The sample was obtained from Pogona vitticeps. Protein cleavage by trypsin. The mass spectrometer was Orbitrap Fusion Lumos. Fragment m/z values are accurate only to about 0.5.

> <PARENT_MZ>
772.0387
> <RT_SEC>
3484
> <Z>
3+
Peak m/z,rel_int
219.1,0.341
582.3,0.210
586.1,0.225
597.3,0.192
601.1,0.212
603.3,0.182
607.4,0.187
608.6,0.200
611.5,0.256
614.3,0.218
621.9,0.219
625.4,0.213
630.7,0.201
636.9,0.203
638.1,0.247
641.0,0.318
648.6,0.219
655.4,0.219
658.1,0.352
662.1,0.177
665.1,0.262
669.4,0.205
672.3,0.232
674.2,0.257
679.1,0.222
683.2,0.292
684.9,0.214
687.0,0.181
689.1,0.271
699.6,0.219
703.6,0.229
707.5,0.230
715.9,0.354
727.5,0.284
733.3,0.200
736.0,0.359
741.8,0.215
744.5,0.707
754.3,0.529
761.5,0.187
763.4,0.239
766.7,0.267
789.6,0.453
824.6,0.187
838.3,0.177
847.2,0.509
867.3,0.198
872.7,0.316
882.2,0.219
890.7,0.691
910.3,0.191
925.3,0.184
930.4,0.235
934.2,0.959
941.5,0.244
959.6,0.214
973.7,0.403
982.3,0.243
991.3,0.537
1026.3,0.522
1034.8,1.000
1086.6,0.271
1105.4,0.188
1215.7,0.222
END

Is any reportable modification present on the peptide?
Negative.

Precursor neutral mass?
The expression (m/z − 1.00728) × 3 evaluates to 2313.094 Da.

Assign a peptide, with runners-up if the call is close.
DMSNSSDFSQELTKPLVYPR
Estimated probability: 99%
Other candidates: none close

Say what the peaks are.
a2 219.1
y10^2+ 608.6
y12^2+ 715.9
y6-NH3 727.5
y6 744.5
y13^2+ 789.6
y14^2+ 847.2
b8-NH3 867.3
y7 872.7
y15^2+ 890.7
y16^2+ 934.2
y8 973.7
y17^2+ 991.3
y18^2+ 1034.8
y9 1086.6
y10 1215.7

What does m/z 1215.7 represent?
Ion: y10. m/z: 1215.7. Corresponds to the last 10 residues (ELTKPLVYPR), charge 1+.